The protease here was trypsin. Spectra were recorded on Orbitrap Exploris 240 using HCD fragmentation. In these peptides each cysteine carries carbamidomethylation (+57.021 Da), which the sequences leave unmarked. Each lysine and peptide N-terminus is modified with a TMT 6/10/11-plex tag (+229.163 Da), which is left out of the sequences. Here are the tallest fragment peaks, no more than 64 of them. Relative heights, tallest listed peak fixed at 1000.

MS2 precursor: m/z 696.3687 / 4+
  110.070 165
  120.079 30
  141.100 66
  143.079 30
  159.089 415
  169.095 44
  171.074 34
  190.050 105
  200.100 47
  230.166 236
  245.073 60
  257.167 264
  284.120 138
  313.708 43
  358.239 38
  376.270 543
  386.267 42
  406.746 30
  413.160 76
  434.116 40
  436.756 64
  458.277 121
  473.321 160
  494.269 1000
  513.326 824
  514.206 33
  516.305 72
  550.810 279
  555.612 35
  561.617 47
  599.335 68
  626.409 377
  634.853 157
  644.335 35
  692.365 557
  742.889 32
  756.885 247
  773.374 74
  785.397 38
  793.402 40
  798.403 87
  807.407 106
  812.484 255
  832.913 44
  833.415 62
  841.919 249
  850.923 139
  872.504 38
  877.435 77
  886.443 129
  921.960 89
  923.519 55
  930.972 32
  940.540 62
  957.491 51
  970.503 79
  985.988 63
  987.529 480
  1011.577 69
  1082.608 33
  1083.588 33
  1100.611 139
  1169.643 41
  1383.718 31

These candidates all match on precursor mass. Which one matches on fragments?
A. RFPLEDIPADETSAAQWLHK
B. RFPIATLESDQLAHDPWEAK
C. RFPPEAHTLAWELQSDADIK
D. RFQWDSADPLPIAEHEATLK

RFPLEDIPADETSAAQWLHK (A).

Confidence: very strong, 99%
Peak assignments: b6^2 (494.27); y2 (513.33); b10^2 (692.37); y1 (376.27); b6 (987.53); immonium W (159.09); y3 (626.41); b7^2 (550.81); y2^2 (257.17); y4 (812.48); b13-H2O^2 (841.92); b11^2 (756.89); tag ion (230.17); immonium H (110.07); b9^2 (634.85); b13^2 (850.92); b7 (1100.61); int PAD (284.12); b14^2 (886.44); b12^2 (807.41); b15^2 (921.96); b12-H2O^2 (798.40); b6-NH3 (970.50); b14-H2O^2 (877.44); int PADE (413.16); b2-NH3 (516.31); y6 (1011.58); b8^2 (599.34); int PA-CO (141.10); b5^2 (436.76); b16^2 (985.99); y5 (940.54); y13-NH3^2 (833.42); int ED (245.07); y5-NH3 (923.52); int AQ (200.10); y13^3 (561.62); y13-H2O^2 (832.91); int PA (169.10); y3^2 (313.71); b1 (386.27); y8 (1169.64); y12^2 (793.40); b5 (872.50); int PADET (514.21); b7-H2O (1082.61); b7-NH3 (1083.59); b10 (1383.72); y4^2 (406.75); immonium F (120.08); int AA (143.08)